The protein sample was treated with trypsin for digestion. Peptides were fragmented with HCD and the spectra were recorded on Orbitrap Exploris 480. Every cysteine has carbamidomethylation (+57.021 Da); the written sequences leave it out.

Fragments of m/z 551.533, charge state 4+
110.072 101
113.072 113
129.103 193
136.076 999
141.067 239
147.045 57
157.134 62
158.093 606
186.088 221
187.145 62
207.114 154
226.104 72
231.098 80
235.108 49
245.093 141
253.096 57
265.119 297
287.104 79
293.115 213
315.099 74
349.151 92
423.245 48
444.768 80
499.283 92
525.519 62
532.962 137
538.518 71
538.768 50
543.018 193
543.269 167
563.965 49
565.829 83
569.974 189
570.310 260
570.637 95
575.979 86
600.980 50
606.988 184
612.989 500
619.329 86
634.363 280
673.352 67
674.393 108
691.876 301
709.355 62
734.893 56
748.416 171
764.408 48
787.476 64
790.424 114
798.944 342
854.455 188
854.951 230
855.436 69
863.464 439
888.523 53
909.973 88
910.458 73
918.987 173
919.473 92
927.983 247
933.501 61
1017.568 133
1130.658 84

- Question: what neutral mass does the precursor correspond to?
  A neutral mass of 2202.103 Da follows from (m/z − 1.00728) × 4.

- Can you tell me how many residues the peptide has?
  Residue count: 18.

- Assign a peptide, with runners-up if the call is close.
  NAYEETLDHLETIKRENK [near certain]

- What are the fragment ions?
  110.072 [imm H] | 129.103 [y(1)-H2O] | 136.076 [imm Y] | 158.093 [a(2)] | 186.088 [b(2)] | 207.114 [int. AY-CO] | 231.098 [int. ET] | 235.108 [int. AY] | 253.096 [int. DH] | 265.119 [int. YE-CO] | 293.115 [int. YE] | 349.151 [b(3)] | 423.245 [y(10)^3] | 444.768 [y(7)^2] | 499.283 [y(12)^3] | 532.962 [y(13)^3] | 565.829 [y(9)^2] | 575.979 [y(14)^3] | 634.363 [y(10)^2] | 673.352 [y(16)^3] | 674.393 [y(5)] | 691.876 [y(11)^2] | 748.416 [y(12)^2] | 787.476 [y(6)] | 790.424 [y(13)-NH3^2] | 798.944 [y(13)^2] | 854.455 [y(14)-H2O^2] | 854.951 [y(14)-NH3^2] | 863.464 [y(14)^2] | 888.523 [y(7)] | 918.987 [y(15)-H2O^2] | 919.473 [y(15)-NH3^2] | 927.983 [y(15)^2] | 1017.568 [y(8)] | 1130.658 [y(9)]

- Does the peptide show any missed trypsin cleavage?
  It contains 2, located after K14 and R15.

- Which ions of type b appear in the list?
  b2 and b3.